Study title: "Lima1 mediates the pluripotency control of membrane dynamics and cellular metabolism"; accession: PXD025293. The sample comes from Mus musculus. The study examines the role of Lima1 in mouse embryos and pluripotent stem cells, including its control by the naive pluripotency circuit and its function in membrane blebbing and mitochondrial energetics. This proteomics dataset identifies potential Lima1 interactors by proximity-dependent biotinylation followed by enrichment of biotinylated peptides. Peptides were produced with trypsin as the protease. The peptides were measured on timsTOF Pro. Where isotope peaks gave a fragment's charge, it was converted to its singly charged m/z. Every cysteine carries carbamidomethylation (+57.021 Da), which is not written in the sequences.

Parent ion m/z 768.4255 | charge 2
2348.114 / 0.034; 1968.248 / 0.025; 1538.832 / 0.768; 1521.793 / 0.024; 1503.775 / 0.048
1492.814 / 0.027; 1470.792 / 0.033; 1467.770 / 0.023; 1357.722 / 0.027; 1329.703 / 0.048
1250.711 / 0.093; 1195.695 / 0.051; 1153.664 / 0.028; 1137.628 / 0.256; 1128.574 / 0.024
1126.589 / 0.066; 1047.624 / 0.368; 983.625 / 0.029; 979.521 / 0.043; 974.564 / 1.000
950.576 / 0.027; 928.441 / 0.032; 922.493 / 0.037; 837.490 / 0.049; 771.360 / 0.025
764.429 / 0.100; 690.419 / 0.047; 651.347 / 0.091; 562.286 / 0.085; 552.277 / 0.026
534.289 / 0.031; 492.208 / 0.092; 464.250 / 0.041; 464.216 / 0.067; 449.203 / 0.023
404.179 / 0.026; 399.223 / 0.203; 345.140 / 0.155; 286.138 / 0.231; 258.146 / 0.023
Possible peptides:
1. DAVIYPILVEFTR | secure, 99%
Modified residues: none
Cleavages seen: 6 of 12
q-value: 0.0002
Protein's organism: Mus musculus
Observed mass: 1534.836 Da
What each peak is: [(552.28, "y4"), (651.35, "y5"), (764.43, "y6"), (974.56, "y8"), (1137.63, "y9"), (1250.71, "y10"), (286.14, "b3"), (399.22, "b4"), (562.29, "b5"), (258.15, "a3"), (534.29, "a5")]